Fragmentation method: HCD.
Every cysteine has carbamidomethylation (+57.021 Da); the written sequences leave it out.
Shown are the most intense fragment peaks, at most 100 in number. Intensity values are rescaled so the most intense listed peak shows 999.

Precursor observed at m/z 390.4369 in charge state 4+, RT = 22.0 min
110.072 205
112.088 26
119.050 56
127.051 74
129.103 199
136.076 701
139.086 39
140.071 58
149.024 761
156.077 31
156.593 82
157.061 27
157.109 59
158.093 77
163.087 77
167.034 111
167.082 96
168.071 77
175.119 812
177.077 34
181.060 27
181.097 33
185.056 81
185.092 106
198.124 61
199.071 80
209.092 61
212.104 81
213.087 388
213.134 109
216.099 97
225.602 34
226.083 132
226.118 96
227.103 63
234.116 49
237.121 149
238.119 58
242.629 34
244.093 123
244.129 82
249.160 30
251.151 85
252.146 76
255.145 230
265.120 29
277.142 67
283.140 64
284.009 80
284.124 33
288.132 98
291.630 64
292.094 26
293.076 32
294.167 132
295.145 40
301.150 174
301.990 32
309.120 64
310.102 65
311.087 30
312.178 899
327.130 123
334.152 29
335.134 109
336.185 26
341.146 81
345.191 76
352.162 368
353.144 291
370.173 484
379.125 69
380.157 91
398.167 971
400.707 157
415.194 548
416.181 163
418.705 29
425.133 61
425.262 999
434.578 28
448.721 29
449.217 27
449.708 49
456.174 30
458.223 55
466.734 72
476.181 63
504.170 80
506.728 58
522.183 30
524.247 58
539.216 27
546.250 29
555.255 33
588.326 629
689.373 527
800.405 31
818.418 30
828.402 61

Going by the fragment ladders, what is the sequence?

For the precursor at m/z 390.4369 in charge state 4+, the neutral mass is 1557.718 Da.

The y series is read from the C-terminus and starts from water plus a proton (19.018):
y1 175.119: +156.101 = R
y2 312.178: +137.059 = H
y3 425.262: +113.084 = L/I
y4 588.326: +163.064 = Y
y5 689.373: +101.047 = T
y6 818.418: +129.045 = E
Remaining mass between the last y ion and MH+: 740.31 = a gap (residues unknown)

b ions read from the N-terminal end; the starting point is a proton (1.007):
b2 244.129: +243.122 = a gap that may be D + K, or R + S (this step gives no order)
b3 301.150: +57.021 = G
b4 415.194: +114.044 = N

From b 415.194, y 818.418 and the neutral mass: 326.12 = perhaps Y + Y

That gives <243.122>GN<326.12>ETYLHR; these steps do not settle the rest. L is written for L/I.

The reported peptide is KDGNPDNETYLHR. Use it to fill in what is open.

243.122 Da is KD, whose residues add up to 243.122.
326.12 Da is PDN, whose residues add up to 326.123.
Its calculated mass is 1557.717 Da, and the precursor gives 1557.718.

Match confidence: 99%
Annotation: y1 = 175.119, y2 = 312.178, y2²⁺ = 156.593, y3 = 425.262, y3²⁺ = 213.134, y4 = 588.326, y5 = 689.373, y5²⁺ = 345.191, y6 = 818.418, y7²⁺ = 466.734, y8²⁺ = 524.247, b2 = 244.129, b3 = 301.150, b4 = 415.194, y1-H2O = 157.109, y1-NH3 = 158.093, y2-H2O = 294.167, y5-H2O²⁺ = 336.185, y6-H2O = 800.405, y6-H2O²⁺ = 400.707, y7-NH3²⁺ = 458.223, b2-H2O = 226.118, b2-NH3 = 227.103, b3-H2O = 283.140, b3-NH3 = 284.124, b4-NH3 = 398.167, int PD-CO = 185.092, int NP = 212.104, int PD = 213.087, int NE-CO = 216.099, int NE-H2O = 226.083, int TY-CO = 237.121, int NE = 244.093, int LH = 251.151, int TY = 265.120, int NPD = 327.130, int PDNE = 456.174, immonium H = 110.072, immonium R-NH3 = 112.088, immonium Y = 136.076